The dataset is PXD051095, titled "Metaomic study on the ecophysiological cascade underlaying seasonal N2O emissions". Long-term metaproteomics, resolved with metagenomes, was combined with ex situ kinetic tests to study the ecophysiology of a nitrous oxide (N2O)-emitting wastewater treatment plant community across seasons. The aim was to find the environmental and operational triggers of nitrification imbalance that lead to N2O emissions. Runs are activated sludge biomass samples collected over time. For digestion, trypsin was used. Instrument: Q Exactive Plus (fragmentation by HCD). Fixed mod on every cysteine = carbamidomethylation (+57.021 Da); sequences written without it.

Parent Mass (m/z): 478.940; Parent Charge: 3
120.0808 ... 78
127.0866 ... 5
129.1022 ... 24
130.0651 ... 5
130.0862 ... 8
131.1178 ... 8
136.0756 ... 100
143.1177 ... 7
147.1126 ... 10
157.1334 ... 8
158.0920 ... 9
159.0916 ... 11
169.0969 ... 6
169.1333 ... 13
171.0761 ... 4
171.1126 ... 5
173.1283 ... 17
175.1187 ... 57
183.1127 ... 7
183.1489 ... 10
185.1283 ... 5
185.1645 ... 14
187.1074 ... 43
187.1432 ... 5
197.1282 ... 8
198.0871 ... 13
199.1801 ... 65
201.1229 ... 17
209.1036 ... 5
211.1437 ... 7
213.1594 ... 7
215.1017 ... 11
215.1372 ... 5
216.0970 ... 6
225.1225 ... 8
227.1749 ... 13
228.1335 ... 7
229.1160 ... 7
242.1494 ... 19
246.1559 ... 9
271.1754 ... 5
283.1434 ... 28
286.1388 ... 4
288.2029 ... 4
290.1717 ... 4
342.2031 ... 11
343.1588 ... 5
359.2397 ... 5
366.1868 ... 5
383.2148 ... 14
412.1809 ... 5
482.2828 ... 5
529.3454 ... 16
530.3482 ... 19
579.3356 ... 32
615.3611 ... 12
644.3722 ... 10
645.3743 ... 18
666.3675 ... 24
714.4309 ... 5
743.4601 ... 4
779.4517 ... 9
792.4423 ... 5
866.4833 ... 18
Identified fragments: 175.12: y1, 246.16: y2, 383.21: y3, 482.28: y4, 579.34: y5, 290.17: y5++, 666.37: y6, 779.45: y7, 866.48: y8, 227.17: b2, 342.20: b3, 158.09: y1-NH3, 366.19: y3-NH3, 199.18: a2, 343.16: DVQ internal
Leading candidate: IIDVQSLSPVHAR
Confidence in the match: 99%
Calculated mass: 1433.7991 Da; Share of listed intensity explained: 30%; Observed mass: 1433.798 Da; Order not fixed by the main ion series: V4-Q5